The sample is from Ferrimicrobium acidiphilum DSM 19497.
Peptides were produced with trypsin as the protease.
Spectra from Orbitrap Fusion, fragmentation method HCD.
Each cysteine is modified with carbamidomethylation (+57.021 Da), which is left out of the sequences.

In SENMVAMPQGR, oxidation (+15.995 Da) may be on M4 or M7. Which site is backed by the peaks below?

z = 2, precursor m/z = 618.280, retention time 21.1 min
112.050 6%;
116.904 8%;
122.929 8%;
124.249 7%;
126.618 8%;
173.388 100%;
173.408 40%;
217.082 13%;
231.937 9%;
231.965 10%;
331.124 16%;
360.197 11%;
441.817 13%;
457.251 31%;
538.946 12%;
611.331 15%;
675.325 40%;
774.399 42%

The site is M7: SENMVAM[Oxidation]PQGR. ion(s): y6 at 675.325 and y7 at 774.399 | fits: M7 | does not fit: M4.

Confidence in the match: 99%
Ion assignments:
mz,ion
217.082,b2
331.124,b3
360.197,y3
457.251,y4
675.325,y6
774.399,y7